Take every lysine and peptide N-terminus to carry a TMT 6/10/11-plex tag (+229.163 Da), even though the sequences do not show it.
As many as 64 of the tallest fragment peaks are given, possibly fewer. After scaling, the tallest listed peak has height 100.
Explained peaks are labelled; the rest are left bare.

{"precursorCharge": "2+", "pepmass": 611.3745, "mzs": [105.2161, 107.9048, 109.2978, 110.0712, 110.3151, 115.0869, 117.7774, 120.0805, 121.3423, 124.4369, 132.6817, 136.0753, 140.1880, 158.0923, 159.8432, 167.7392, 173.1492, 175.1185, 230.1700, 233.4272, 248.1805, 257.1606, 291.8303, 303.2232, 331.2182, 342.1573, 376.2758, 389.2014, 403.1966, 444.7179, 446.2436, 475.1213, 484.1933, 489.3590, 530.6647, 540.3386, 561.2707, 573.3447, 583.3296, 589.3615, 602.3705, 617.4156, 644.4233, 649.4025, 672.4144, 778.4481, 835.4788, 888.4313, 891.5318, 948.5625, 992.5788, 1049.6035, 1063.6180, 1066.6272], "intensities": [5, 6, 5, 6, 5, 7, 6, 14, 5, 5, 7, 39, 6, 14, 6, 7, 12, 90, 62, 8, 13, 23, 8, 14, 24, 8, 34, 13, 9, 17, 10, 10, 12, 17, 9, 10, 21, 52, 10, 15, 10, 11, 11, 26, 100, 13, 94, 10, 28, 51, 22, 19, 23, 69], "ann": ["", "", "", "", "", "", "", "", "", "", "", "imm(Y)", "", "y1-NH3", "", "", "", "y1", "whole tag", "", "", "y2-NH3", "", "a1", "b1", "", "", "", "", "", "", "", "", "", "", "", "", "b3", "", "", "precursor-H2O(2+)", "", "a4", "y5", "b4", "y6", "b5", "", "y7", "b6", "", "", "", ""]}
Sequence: TLEVYLVR
Confidence in the match: 0.99
Other possibilities: none
Calculated mass: 1220.7332 Da
Intensity explained: 58%
Bond coverage: 7 of 7
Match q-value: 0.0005
Source protein: Ubiquitin carboxyl-terminal hydrolase 15 (USP15, A0A8C0T490)

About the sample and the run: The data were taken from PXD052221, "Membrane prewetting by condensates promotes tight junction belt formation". Sample source (organism): Canis lupus familiaris. The sample: strain: MDCK-II. The enzyme used for digestion was trypsin. Mass spectrometer: Orbitrap Fusion Lumos.